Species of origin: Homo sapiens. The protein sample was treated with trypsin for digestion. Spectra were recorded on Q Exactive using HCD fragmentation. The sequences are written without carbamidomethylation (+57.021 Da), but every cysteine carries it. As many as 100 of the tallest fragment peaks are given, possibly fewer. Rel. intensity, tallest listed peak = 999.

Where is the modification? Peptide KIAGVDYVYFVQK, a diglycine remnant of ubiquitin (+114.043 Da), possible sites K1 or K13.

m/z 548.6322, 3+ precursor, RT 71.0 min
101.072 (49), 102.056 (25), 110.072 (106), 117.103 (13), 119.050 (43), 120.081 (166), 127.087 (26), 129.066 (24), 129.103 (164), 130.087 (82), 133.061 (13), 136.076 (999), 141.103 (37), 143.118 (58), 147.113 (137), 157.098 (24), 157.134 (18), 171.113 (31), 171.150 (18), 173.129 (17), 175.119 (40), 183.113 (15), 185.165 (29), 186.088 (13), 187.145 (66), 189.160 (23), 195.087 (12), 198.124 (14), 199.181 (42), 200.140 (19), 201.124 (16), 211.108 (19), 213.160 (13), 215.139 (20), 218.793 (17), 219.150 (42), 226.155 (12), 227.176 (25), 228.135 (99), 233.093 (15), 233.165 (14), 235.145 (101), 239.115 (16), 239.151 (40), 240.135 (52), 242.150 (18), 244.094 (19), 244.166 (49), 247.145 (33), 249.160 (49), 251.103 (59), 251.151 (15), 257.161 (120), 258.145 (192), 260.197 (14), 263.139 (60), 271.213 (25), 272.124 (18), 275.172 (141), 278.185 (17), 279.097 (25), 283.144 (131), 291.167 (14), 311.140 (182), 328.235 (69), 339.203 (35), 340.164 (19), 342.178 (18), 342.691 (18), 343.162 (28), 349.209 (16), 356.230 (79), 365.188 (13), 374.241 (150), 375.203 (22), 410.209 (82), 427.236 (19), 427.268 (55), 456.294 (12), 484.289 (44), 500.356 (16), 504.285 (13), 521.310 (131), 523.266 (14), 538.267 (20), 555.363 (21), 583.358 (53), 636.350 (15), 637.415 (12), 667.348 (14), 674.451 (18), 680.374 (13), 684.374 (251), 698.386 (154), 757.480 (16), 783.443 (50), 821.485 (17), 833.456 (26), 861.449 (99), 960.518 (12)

What is seen for y3 at 374.241, y5 at 684.374 and b6 at 698.386 fits K1 and does not fit K13. It is on K1, making the peptide K(gg)IAGVDYVYFVQK.

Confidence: 99%
Fragment matches:
mz,ion
101.072,imm. Q
120.081,imm. F
129.066,int AG
129.103,y1-18
130.087,y1-17
136.076,imm. Y
147.113,y1
157.098,int GV
200.140,int VQ-28
219.150,int FV-28
228.135,int VQ
235.145,int YV-28
242.150,int IAG
247.145,int FV
251.103,int DY-28
257.161,y2-18
258.145,y2-17
263.139,int YV
272.124,int GVD
275.172,y2
279.097,int DY
283.144,int YF-28
311.140,int YF
328.235,a2
339.203,b2-17
342.691,y5^2+
343.162,int AGVD
356.230,b2
374.241,y3
375.203,int FVQ
410.209,int VYF
427.268,b3
456.294,a4
484.289,b4
504.285,y4-17
521.310,y4
538.267,int YFVQ
555.363,a5
583.358,b5
667.348,y5-17
680.374,b6-18
684.374,y5
698.386,b6
783.443,y6
833.456,a7
861.449,b7
960.518,b8